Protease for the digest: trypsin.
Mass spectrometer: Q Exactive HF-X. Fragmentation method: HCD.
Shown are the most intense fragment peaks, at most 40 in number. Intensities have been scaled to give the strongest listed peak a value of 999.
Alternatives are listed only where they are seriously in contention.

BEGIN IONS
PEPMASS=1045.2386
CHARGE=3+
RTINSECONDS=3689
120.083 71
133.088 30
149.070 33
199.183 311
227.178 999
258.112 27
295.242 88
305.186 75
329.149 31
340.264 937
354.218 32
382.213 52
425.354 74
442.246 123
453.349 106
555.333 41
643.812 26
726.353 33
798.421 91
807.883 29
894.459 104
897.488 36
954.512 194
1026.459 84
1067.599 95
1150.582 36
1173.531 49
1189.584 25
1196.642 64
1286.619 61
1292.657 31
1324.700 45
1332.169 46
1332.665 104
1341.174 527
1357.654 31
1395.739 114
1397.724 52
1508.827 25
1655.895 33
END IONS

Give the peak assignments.
305.19 = y3; 442.25 = y4; 555.33 = y5; 798.42 = y7; 897.49 = y8; 954.51 = y9; 1067.60 = y10; 1196.64 = y11; 1324.70 = y12; 1395.74 = y13; 1508.83 = y14; 1655.90 = y15; 1150.58 = y21++; 1292.66 = y25++; 1341.17 = y26++; 1397.72 = y27++; 227.18 = b2; 340.26 = b3; 453.35 = b4; 1332.17 = y26-H2O++; 1332.67 = y26-NH3++; 199.18 = a2; 425.35 = a4; 258.11 = internal-QE; 329.15 = internal-AQE; 382.21 = internal-PGGGI; 120.08 = immonium F

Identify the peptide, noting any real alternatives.
IIILPGGGITNENADFIAQELGVNEIHGTK - 99%

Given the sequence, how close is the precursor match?
The computed m/z is 1045.2225; the error is therefore +15.4 ppm.

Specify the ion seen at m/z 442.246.
That's y4 at m/z 442.246, in other words the last 4 residues (HGTK), charge 1+.

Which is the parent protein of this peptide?
PF03932 family protein CutC (cutC, A0AAW9JT84, Carnobacterium maltaromaticum), residues 179 to 208.

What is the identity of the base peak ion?
The ion b2 gives the peak at m/z 227.178; it corresponds to the first 2 residues (II), charge 1+.